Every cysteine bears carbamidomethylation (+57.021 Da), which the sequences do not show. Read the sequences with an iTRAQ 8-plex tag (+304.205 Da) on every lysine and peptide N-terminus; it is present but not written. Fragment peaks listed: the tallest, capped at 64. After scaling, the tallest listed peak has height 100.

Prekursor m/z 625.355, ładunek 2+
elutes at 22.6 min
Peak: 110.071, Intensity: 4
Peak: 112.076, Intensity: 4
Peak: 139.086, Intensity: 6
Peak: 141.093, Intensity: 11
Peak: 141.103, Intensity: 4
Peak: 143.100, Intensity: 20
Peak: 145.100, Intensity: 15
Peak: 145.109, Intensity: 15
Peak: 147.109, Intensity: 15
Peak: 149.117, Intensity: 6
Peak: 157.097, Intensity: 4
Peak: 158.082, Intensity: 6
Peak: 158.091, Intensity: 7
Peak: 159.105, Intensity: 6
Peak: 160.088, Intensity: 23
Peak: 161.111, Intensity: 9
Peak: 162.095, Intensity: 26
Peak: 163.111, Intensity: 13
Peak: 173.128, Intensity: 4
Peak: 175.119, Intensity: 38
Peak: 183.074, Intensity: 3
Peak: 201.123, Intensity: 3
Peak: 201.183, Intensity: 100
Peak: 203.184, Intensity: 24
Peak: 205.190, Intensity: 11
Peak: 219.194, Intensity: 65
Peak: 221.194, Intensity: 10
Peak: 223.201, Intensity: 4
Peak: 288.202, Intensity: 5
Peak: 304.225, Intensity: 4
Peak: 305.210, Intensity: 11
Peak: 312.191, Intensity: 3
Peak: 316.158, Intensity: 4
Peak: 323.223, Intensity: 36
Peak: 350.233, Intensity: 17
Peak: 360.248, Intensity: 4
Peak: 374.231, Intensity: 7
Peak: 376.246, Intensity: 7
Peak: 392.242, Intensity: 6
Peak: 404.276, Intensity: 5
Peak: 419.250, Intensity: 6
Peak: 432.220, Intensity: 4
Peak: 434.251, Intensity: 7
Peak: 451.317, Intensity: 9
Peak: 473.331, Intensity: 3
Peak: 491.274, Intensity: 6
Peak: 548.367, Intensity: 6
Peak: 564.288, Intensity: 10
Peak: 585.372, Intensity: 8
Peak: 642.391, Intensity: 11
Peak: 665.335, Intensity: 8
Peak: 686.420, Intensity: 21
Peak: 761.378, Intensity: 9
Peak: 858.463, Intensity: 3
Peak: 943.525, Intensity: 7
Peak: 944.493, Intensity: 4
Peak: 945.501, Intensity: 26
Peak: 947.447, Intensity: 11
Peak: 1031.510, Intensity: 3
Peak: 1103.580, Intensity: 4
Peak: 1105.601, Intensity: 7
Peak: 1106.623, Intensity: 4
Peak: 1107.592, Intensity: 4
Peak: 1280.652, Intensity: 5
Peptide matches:
1) SGDTPITVR, probability 90%
Intensity explained: 15% | Backbone bonds with an ion: 4 of 8 | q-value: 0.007 | Protein match: Sideroflexin-3 (SFXN3, Q9BWM7) | Taxon: Homo sapiens | Order taken from the database: G2-D3, P5-V8
Ion assignments: 158.091 y_1-NH3, 175.119 y_1, 305.210 intact tag, 392.242 b_1, 564.288 b_3, 585.372 y_5, 665.335 b_4, 686.420 y_6, 858.463 y_8

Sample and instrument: Species: Homo sapiens. Experimental condition: material: uterosacral ligament connective tissue. The digesting enzyme was trypsin. What were the spectra measured on? Q Exactive.